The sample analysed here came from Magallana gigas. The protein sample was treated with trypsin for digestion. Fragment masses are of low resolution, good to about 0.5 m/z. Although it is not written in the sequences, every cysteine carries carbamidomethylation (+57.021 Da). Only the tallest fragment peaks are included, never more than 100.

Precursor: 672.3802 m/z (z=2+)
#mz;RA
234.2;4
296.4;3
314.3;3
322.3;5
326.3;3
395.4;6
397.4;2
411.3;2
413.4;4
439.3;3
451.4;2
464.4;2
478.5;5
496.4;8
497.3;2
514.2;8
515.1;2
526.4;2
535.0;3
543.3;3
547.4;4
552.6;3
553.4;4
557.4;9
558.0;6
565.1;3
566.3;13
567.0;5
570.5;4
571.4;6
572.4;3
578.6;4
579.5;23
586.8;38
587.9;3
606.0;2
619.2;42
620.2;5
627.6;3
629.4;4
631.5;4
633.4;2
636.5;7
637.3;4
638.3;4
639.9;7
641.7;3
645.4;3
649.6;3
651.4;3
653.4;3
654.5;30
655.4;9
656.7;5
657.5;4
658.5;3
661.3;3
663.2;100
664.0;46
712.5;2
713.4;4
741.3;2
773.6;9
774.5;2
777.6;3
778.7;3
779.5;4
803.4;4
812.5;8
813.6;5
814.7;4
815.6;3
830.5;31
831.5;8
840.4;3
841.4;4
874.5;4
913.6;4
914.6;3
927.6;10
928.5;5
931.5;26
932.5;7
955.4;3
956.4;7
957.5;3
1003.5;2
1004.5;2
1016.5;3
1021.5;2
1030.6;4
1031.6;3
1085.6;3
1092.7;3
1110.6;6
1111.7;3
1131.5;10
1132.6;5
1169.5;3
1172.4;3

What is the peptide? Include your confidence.
IVTVTGTPNNISK
Probability: 99%

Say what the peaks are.
234.2 = y2; 314.3 = b3; 413.4 = b4; 496.4 = b5-H2O; 497.3 = b5-H2O M+1; 514.2 = b5; 515.1 = b5 M+1; 553.4 = b6-H2O; 557.4 = y5-H2O or y11-H2O^2+; 566.3 = y11^2+; 571.4 = b6; 572.4 = b6 M+1; 654.5 = b7-H2O or y6-H2O; 663.2 = parent-H2O^2+; 773.6 = y7; 774.5 = y7 M+1; 812.5 = y8-H2O; 813.6 = y8-H2O M+1; 830.5 = y8; 831.5 = y8 M+1; 913.6 = y9-H2O; 931.5 = y9; 932.5 = y9 M+1; 1030.6 = y10; 1031.6 = y10 M+1; 1092.7 = b11-H2O; 1110.6 = b11; 1111.7 = b11 M+1; 1131.5 = y11; 1132.6 = y11 M+1

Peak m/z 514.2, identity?
m/z 514.2 = b5; the first 5 residues (IVTVT), charge 1+.

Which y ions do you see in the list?
y2, y7, y8, y9, y10 and y11.

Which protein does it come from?
K Homology domain-containing protein (A0A8W8I486), residues 561 to 573 (not unique: other genes encoding it, 4).